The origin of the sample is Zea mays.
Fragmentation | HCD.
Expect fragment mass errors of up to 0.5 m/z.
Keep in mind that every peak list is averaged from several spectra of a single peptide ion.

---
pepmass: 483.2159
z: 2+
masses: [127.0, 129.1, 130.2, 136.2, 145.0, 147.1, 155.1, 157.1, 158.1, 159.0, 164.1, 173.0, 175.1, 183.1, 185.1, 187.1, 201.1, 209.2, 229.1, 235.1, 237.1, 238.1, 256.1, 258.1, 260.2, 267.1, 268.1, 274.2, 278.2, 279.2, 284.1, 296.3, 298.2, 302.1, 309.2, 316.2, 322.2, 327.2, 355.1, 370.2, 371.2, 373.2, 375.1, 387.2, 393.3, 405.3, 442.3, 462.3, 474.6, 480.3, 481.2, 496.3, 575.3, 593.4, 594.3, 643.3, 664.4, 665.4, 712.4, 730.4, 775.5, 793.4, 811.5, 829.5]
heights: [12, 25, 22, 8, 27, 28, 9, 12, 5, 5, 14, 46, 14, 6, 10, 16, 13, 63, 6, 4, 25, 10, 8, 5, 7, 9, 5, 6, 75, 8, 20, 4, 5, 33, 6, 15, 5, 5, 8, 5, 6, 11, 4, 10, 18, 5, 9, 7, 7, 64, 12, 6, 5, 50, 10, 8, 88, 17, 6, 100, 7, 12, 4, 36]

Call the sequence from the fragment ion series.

Precursor record: m/z 483.2159 | charge 2+ | neutral mass 964.417 Da.

Series: y; read from: C-terminus; start: water plus a proton (19.018):
y1 147.1: +128.1 = K/Q
y2 278.2: +131.1 = M
y3 393.3: +115.1 = D
y4 480.3: +87.0 = S
y5 593.4: +113.1 = L/I
y6 664.4: +71.0 = A
y7 793.4: +129.0 = E
Last y ion to whole peptide (MH+): 172.0 = possibly A + T, or D + G

b series | from N-terminus | start H+ (1.007):
b2 173.0: +172.0 = possibly A + T, or D + G
b3 302.1: +129.1 = E
b4 373.2: +71.1 = A

What the steps support is [gap 172.0]EALSDM(K/Q); they leave the rest open. L = Leu or Ile.

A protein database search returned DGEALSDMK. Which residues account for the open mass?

DG accounts for the 172.0 gap (calc. 172.048).
Peptide mass: 964.417 Da (calculated).

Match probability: 99%
What each peak is: y(1)-H2O (129.1), a(2) (145.0), y(1) (147.1), b(2)-H2O (155.1), b(2) (173.0), y(2)-H2O (260.2), a(3) (274.2), y(2) (278.2), b(3)-H2O (284.1), b(3) (302.1), b(4)-H2O (355.1), b(4) (373.2), y(3)-H2O (375.1), y(3) (393.3), y(4)-H2O (462.3), y(4) (480.3), y(4) iso1 (481.2), y(5)-H2O (575.3), y(5) (593.4), y(5) iso1 (594.3), y(6) (664.4), y(6) iso1 (665.4), y(7)-H2O (775.5), y(7) (793.4)